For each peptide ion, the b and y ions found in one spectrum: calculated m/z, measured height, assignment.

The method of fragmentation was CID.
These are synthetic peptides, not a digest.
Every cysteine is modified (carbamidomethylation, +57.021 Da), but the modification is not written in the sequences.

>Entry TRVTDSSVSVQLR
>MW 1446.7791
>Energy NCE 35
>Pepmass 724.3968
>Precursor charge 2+
|mass/charge|intensity %|annotation|
|:---|:---|:---|
|258.156|5|b2|
|288.203|1|y2|
|351.219|1|y6^2|
|357.224|2|b3|
|374.185|1|b7^2|
|416.262|4|y3|
|438.251|1|y8^2|
|458.272|3|b4|
|467.235|2|b9^2|
|515.330|3|y4|
|546.288|1|y10^2|
|573.299|88|b5|
|580.799|1|b11^2|
|602.362|10|y5|
|637.341|4|b12^2|
|660.331|4|b6|
|673.873|2|y12^2|
|701.430|5|y6|
|747.363|2|b7|
|788.462|6|y7|
|846.432|5|b8|
|875.495|100|y8|
|933.464|4|b9|
|990.521|7|y9|
|1032.532|7|b10|
|1091.569|11|y10|
|1160.591|6|b11|
|1190.638|14|y11|
|1273.675|6|b12|
|1346.739|1|y12|

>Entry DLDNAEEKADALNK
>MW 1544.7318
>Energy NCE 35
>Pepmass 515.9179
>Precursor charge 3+
|mass/charge|intensity %|annotation|
|:---|:---|:---|
|147.113|1|y1|
|223.142|1|y4^2|
|229.118|6|b2|
|261.156|1|y2|
|280.656|1|y5^2|
|316.174|1|y6^2|
|344.145|1|b3|
|374.240|1|y3|
|380.222|1|y7^2|
|444.743|3|y8^2|
|445.277|3|y4|
|458.188|1|b4|
|458.206|1|b8^2|
|493.725|2|b9^2|
|509.264|1|y9^2|
|529.225|1|b5|
|544.783|3|y10^2|
|551.238|1|b10^2|
|560.304|2|y5|
|586.757|1|b11^2|
|601.804|5|y11^2|
|631.341|1|y6|
|643.299|1|b12^2|
|658.268|1|b6|
|659.318|100|y12^2|
|700.320|1|b13^2|
|715.860|1|y13^2|
|759.436|1|y7|
|787.310|1|b7|
|888.479|1|y8|
|915.405|1|b8|
|986.443|1|b9|
|1017.521|1|y9|
|1088.558|1|y10|
|1101.469|1|b10|
|1172.507|1|b11|
|1285.591|1|b12|

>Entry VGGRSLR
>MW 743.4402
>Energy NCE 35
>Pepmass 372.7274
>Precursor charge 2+
|mass/charge|intensity %|annotation|
|:---|:---|:---|
|157.097|25|b2|
|175.119|100|y1|
|214.119|7|b3|
|229.130|4|b5^2|
|266.172|1|y4^2|
|285.672|1|b6^2|
|288.203|16|y2|
|294.682|23|y5^2|
|323.193|38|y6^2|
|375.235|5|y3|
|457.252|18|b5|
|531.336|5|y4|
|570.336|76|b6|
|588.358|41|y5|
|645.379|6|y6|

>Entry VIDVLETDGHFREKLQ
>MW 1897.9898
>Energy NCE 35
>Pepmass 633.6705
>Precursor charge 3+
|mass/charge|intensity %|annotation|
|:---|:---|:---|
|213.160|3|b2|
|259.153|1|y4^2|
|260.160|1|y2|
|328.187|7|b3|
|337.203|1|y5^2|
|388.255|1|y3|
|410.737|1|y6^2|
|427.255|4|b4|
|479.267|1|y7^2|
|507.778|5|y8^2|
|517.298|1|y4|
|540.272|2|b10^2|
|540.339|2|b5|
|565.291|3|y9^2|
|615.815|6|y10^2|
|669.382|1|b6|
|673.399|1|y5|
|680.336|24|y11^2|
|736.878|38|y12^2|
|756.378|1|b13^2|
|786.412|14|y13^2|
|820.426|1|b14^2|
|820.468|1|y6|
|843.926|100|y14^2|
|876.968|8|b15^2|
|885.456|1|b8|
|900.468|5|y15^2|
|942.478|1|b9|
|957.526|1|y7|
|1014.548|1|y8|
|1079.537|1|b10|
|1129.575|1|y9|
|1226.605|1|b11|
|1230.623|1|y10|
|1359.665|1|y11|

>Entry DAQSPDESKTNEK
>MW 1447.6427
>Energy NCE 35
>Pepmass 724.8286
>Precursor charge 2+
|mass/charge|intensity %|annotation|
|:---|:---|:---|
|315.130|8|b3|
|479.709|3|b9^2|
|491.246|3|y4|
|499.215|10|b5|
|524.251|20|y9^2|
|587.255|22|b11^2|
|614.242|3|b6|
|631.797|17|y11^2|
|651.776|3|b12^2|
|667.315|69|y12^2|
|706.373|100|y6|
|830.316|3|b8|
|835.416|10|y7|
|1047.495|65|y9|
|1059.459|7|b10|
|1134.527|32|y10|
|1173.502|9|b11|
|1302.544|2|b12|

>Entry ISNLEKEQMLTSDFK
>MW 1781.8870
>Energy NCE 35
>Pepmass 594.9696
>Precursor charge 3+
|mass/charge|intensity %|annotation|
|:---|:---|:---|
|201.123|8|b2|
|205.108|1|y3^2|
|248.624|1|y4^2|
|294.181|17|y2|
|299.148|1|y5^2|
|315.166|7|b3|
|343.198|5|b6^2|
|355.690|4|y6^2|
|409.208|4|y3|
|421.210|5|y7^2|
|428.250|8|b4|
|471.748|12|b8^2|
|485.239|5|y8^2|
|496.240|12|y4|
|537.268|20|b9^2|
|549.760|4|y9^2|
|557.293|13|b5|
|597.288|2|y5|
|613.808|5|y10^2|
|644.334|9|b11^2|
|678.329|42|y11^2|
|687.850|3|b12^2|
|710.372|25|y6|
|734.871|21|y12^2|
|745.364|16|b13^2|
|791.893|100|y13^2|
|814.430|4|b7|
|818.898|5|b14^2|
|835.409|53|y14^2|
|841.412|18|y7|
|942.489|6|b8|
|969.471|1|y8|
|1073.530|6|b9|
|1098.514|1|y9|
|1186.614|1|b10|
|1226.609|1|y10|

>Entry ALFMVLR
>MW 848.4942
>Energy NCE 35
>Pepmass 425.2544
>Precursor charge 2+
|mass/charge|intensity %|annotation|
|:---|:---|:---|
|175.119|4|y1|
|185.128|25|b2|
|288.203|7|y2|
|332.197|14|b3|
|333.194|33|y5^2|
|387.271|13|y3|
|389.736|3|y6^2|
|463.237|6|b4|
|518.312|20|y4|
|562.306|5|b5|
|665.380|100|y5|
|675.390|5|b6|
|778.464|1|y6|

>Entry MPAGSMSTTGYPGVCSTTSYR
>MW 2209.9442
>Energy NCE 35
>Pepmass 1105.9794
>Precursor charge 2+
|mass/charge|intensity %|annotation|
|:---|:---|:---|
|338.182|1|y2|
|357.159|1|b4|
|425.214|1|y3|
|444.191|1|b5|
|526.262|1|y4|
|564.261|1|y10^2|
|575.232|2|b6|
|627.310|2|y5|
|645.793|1|y11^2|
|662.264|1|b7|
|674.304|1|y12^2|
|714.342|5|y6|
|724.827|1|y13^2|
|763.311|1|b8|
|775.351|1|y14^2|
|818.867|1|y15^2|
|864.359|2|b9|
|874.372|14|y7|
|884.387|1|y16^2|
|921.380|2|b10|
|927.904|1|y17^2|
|956.414|2|y18^2|
|973.441|2|y8|
|991.933|1|y19^2|
|1030.462|5|y9|
|1040.459|5|y20^2|
|1084.444|19|b11|
|1127.515|100|y10|
|1181.497|1|b12|
|1238.518|1|b13|
|1290.578|9|y11|
|1337.586|5|b14|
|1347.600|19|y12|
|1448.647|11|y13|
|1497.617|2|b15|
|1549.695|6|y14|
|1584.649|1|b16|
|1636.727|8|y15|
|1685.697|1|b17|
|1767.768|2|y16|
|1786.745|1|b18|
|1854.800|1|y17|
|1873.776|1|b19|
|1911.821|1|y18|
|1982.858|1|y19|

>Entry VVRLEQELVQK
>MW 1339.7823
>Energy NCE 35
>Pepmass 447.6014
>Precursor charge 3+
|mass/charge|intensity %|annotation|
|:---|:---|:---|
|138.089|1|y2^2|
|147.113|3|y1|
|178.126|1|b3^2|
|199.144|9|b2|
|234.668|1|b4^2|
|244.166|3|y4^2|
|275.171|4|y2|
|299.190|9|b5^2|
|308.687|1|y5^2|
|355.245|5|b3|
|363.219|14|b6^2|
|372.716|7|y6^2|
|374.240|24|y3|
|427.740|22|b7^2|
|437.237|1|y7^2|
|468.329|2|b4|
|484.282|18|b8^2|
|487.324|24|y4|
|493.779|2|y8^2|
|533.816|8|b9^2|
|571.830|100|y9^2|
|597.372|14|b5|
|616.366|24|y5|
|621.364|22|y10^2|
|725.430|5|b6|
|744.425|7|y6|
|854.473|6|b7|
|873.468|1|y7|
|967.557|2|b8|
|986.552|1|y8|
|1066.625|1|b9|

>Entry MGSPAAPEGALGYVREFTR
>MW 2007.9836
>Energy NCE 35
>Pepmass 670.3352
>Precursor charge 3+
|mass/charge|intensity %|annotation|
|:---|:---|:---|
|189.069|1|b2|
|212.121|1|y3^2|
|276.101|5|b3|
|276.167|5|y2|
|373.154|1|b4|
|404.227|1|y6^2|
|423.235|1|y3|
|444.191|2|b5|
|485.759|1|y7^2|
|514.270|1|y8^2|
|515.228|7|b6|
|552.278|1|y4|
|570.812|1|y9^2|
|606.330|1|y10^2|
|612.281|1|b7|
|634.841|3|y11^2|
|699.362|2|y12^2|
|729.364|1|b15^2|
|741.324|1|b8|
|747.889|85|y13^2|
|783.407|62|y14^2|
|793.885|1|b16^2|
|798.345|1|b9|
|807.447|1|y6|
|818.926|18|y15^2|
|867.419|100|b17^2|
|867.452|100|y16^2|
|869.382|4|b10|
|910.968|6|y17^2|
|939.479|37|y18^2|
|970.510|1|y7|
|982.466|1|b11|
|1027.532|1|y8|
|1039.488|1|b12|
|1140.616|1|y9|
|1202.551|1|b13|
|1211.653|1|y10|
|1301.620|1|b14|

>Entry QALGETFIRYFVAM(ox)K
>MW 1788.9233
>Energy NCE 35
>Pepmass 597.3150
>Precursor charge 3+
|mass/charge|intensity %|annotation|
|:---|:---|:---|
|183.096|1|y3^2|
|200.103|1|b2|
|294.148|1|y2|
|306.165|1|y5^2|
|313.187|2|b3|
|365.185|5|y3|
|370.208|1|b4|
|387.696|1|y6^2|
|464.254|8|y4|
|465.747|14|y7^2|
|499.251|1|b5|
|522.289|10|y8^2|
|595.823|1|y9^2|
|600.299|1|b6|
|611.322|5|y5|
|646.347|51|y10^2|
|663.846|1|b11^2|
|710.868|28|y11^2|
|713.380|2|b12^2|
|739.379|100|y12^2|
|747.367|7|b7|
|748.898|3|b13^2|
|774.385|8|y6|
|795.921|65|y13^2|
|822.416|4|b14^2|
|831.440|4|y14^2|
|860.451|1|b8|
|930.487|1|y7|
|1043.571|1|y8|
|1496.790|1|b13|

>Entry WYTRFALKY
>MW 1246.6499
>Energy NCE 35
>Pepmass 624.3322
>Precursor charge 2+
|mass/charge|intensity %|annotation|
|:---|:---|:---|
|182.081|1|y1|
|304.153|1|b4^2|
|310.176|16|y2|
|321.186|1|y5^2|
|350.150|4|b2|
|399.237|1|y6^2|
|413.206|1|b6^2|
|423.260|4|y3|
|449.761|1|y7^2|
|451.198|2|b3|
|469.748|2|b7^2|
|494.297|2|y4|
|531.293|4|y8^2|
|533.795|23|b8^2|
|607.299|10|b4|
|641.366|2|y5|
|754.367|3|b5|
|797.467|4|y6|
|825.404|19|b6|
|898.515|16|y7|
|938.488|100|b7|
|1061.578|2|y8|
|1066.583|6|b8|

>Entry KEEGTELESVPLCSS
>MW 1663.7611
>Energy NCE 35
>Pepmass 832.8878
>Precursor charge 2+
|mass/charge|intensity %|annotation|
|:---|:---|:---|
|353.113|5|y3|
|387.187|1|b3|
|444.209|1|b4|
|466.197|1|y4|
|502.233|1|b9^2|
|545.257|3|b5|
|563.249|81|y5|
|600.293|1|b11^2|
|656.835|1|b12^2|
|662.318|4|y6|
|674.299|3|b6|
|736.851|5|b13^2|
|749.350|5|y7|
|780.367|6|b14^2|
|787.383|5|b7|
|878.392|4|y8|
|916.426|9|b8|
|991.477|3|y9|
|1003.458|5|b9|
|1102.526|100|b10|
|1120.519|1|y10|
|1199.579|1|b11|
|1221.567|1|y11|
|1278.588|1|y12|
|1312.663|5|b12|
|1407.631|1|y13|
|1472.694|1|b13|